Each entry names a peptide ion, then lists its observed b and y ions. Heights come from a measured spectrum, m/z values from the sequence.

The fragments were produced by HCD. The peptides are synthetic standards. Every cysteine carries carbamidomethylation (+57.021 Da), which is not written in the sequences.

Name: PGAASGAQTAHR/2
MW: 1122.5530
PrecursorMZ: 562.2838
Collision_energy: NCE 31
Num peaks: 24
155.081 37 b2
175.119 31 y1
226.119 74 b3
297.156 40 b4
312.178 12 y2
370.694 3 y7^2+
383.215 10 y3
384.188 14 b5
414.210 9 y8^2+
441.209 4 b6
449.728 8 y9^2+
484.263 16 y4
485.247 21 y10^2+
512.246 7 b7
513.757 20 y11^2+
612.321 21 y5
640.305 5 b8
683.358 14 y6
740.380 58 y7
827.412 100 y8
898.449 45 y9
949.449 9 b11
969.486 25 y10
1026.508 48 y11

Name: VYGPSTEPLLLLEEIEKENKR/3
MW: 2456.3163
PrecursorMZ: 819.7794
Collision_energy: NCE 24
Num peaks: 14
175.119 4 y1
263.139 28 b2
320.160 12 b3
674.394 2 y5
700.891 1 y11^2+
734.336 1 b7
803.437 1 y6
862.501 40 y14^2+
927.023 14 y15^2+
977.546 14 y16^2+
1021.062 14 y17^2+
1069.589 25 y18^2+
1098.099 100 y19^2+
1179.631 6 y20^2+

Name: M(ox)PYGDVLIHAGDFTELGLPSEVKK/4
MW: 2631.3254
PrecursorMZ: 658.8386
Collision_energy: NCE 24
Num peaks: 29
147.113 9 y1
245.095 7 b2
344.205 32 y6^2+
400.747 7 y7^2+
408.159 5 b3
429.258 5 y8^2+
485.800 9 y9^2+
521.755 5 b9^2+
550.322 2 y10^2+
557.273 5 b10^2+
576.637 5 y16^3+
614.332 5 y17^3+
652.026 5 y18^3+
685.049 7 y19^3+
687.404 100 y6
716.832 5 b13^2+
742.399 20 y21^3+
760.404 7 y14^2+
767.356 7 b14^2+
795.922 5 y15^2+
796.753 7 y22^3+
829.104 5 y23^3+
831.877 52 b15^2+
857.509 25 y8
864.452 7 y16^2+
888.419 7 b16^2+
905.444 5 b8
916.930 43 b17^2+
973.472 7 b18^2+

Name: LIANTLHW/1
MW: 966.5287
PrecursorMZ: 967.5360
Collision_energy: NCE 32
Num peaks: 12
205.097 5 y1
227.175 6 b2
298.213 3 b3
342.156 100 y2
412.255 3 b4
455.240 10 y3
513.303 23 b5
556.288 6 y4
626.387 7 b6
670.331 5 y5
741.368 13 y6
763.446 23 b7

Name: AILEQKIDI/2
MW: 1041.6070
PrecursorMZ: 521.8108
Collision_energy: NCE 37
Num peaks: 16
132.102 20 y1
185.128 100 b2
247.129 23 y2
298.213 13 b3
342.208 1 b6^2+
360.213 3 y3
427.255 5 b4
429.750 1 y7^2+
488.308 46 y4
555.314 2 b5
616.366 21 y5
683.409 2 b6
745.409 23 y6
796.493 4 b7
858.493 14 y7
911.520 4 b8

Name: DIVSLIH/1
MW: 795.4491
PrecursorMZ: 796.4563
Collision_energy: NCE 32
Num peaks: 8
156.077 100 y1
229.118 57 b2
269.161 62 y2
328.187 35 b3
382.245 16 y3
415.219 45 b4
469.277 18 y4
528.303 19 b5

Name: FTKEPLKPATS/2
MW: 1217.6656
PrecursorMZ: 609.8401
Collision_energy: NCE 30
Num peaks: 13
207.098 10 y2
249.123 16 b2
375.187 44 y4
377.218 14 b3
485.782 36 y9^2+
503.282 6 y5
506.261 61 b4
536.306 12 y10^2+
557.319 9 b10^2+
713.419 100 y7
842.462 26 y8
844.493 9 b7
970.557 11 y9

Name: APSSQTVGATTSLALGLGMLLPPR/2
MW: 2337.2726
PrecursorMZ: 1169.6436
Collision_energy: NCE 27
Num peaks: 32
175.119 4 y1
272.172 5 y2
343.161 4 b4
369.224 100 y3
471.220 13 b5
482.309 13 y4
572.267 12 b6
595.393 5 y5
671.336 26 b7
728.357 8 b8
783.455 20 y7
799.394 8 b9
896.539 7 y8
900.442 7 b10
953.560 28 y9
1066.644 20 y10
1088.522 3 b12
1134.125 5 y23^2+
1137.681 22 y11
1250.765 13 y12
1272.643 6 b14
1337.797 17 y13
1385.727 6 b15
1438.845 24 y14
1539.893 35 y15
1555.833 6 b17
1610.930 14 y16
1667.951 63 y17
1767.020 15 y18
1856.979 4 b20
1868.067 12 y19
1970.063 14 b21

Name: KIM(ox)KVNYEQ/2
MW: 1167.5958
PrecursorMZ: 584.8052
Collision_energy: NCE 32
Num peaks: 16
147.076 100 y1
242.186 9 b2
276.119 9 y2
365.718 5 b6^2+
389.222 22 b3
439.182 4 y3
447.249 8 b7^2+
511.771 23 b8^2+
517.317 12 b4
616.385 14 b5
730.428 20 b6
780.389 10 y6
893.491 16 b7
927.424 21 y7
1022.534 30 b8
1040.508 11 y8

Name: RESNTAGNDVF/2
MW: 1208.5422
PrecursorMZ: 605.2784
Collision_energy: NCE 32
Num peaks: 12
166.086 14 y1
265.155 4 y2
294.640 2 b5^2+
330.159 2 b6^2+
473.205 15 b9^2+
487.226 6 b4
588.274 17 b5
659.311 28 b6
716.332 13 b7
830.375 7 b8
945.402 100 b9
1044.470 9 b10

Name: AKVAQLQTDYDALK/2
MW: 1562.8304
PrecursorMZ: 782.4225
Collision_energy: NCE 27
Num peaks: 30
147.113 29 y1
200.139 76 b2
260.197 19 y2
299.208 47 b3
331.234 31 y3
370.245 24 b4
446.261 11 y4
498.303 20 b5
597.804 3 y10^2+
609.324 37 y5
611.388 37 b6
617.309 11 b11^2+
652.828 11 b12^2+
682.856 12 y12^2+
709.370 5 b13^2+
724.351 15 y6
739.446 19 b7
746.904 19 y13^2+
825.399 48 y7
840.494 7 b8
953.457 70 y8
955.521 30 b9
1066.542 77 y9
1118.584 6 b10
1194.600 52 y10
1233.611 21 b11
1265.637 100 y11
1304.648 21 b12
1364.706 56 y12
1417.732 21 b13

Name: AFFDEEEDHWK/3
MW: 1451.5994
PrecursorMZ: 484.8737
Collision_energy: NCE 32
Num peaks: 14
147.113 61 y1
219.113 69 b2
333.192 64 y2
422.185 6 y6^2+
470.251 58 y3
486.707 23 y7^2+
544.220 70 y8^2+
585.278 40 y4
617.754 81 y9^2+
714.321 50 y5
843.363 74 y6
972.406 77 y7
1087.433 100 y8
1234.501 7 y9

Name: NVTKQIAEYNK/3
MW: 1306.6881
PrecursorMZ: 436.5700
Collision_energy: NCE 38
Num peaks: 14
147.113 53 y1
212.613 1 y3^2+
214.119 21 b2
261.156 100 y2
315.166 7 b3
424.219 86 y3
497.272 1 y8^2+
547.796 2 y9^2+
553.262 50 y4
571.320 21 b5
624.299 64 y5
684.404 2 b6
737.383 24 y6
865.441 16 y7

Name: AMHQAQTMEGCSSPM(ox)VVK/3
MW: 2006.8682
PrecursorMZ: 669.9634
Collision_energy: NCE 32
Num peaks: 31
147.113 51 y1
203.085 4 b2
246.181 54 y2
295.173 9 y5^2+
334.153 9 b6^2+
338.689 3 y6^2+
340.144 42 b3
345.250 21 y3
384.677 34 b7^2+
450.197 15 b8^2+
462.220 15 y8^2+
468.202 58 b4
492.285 7 y4
514.718 6 b9^2+
539.240 69 b5
543.229 5 b10^2+
555.252 3 y10^2+
589.338 90 y5
620.772 3 y11^2+
667.298 87 b6
671.296 3 y12^2+
676.370 52 y6
763.402 100 y7
768.346 98 b7
899.386 33 b8
923.432 30 y8
980.454 87 y9
1028.429 24 b9
1085.450 13 b10
1109.497 40 y10
1240.537 5 y11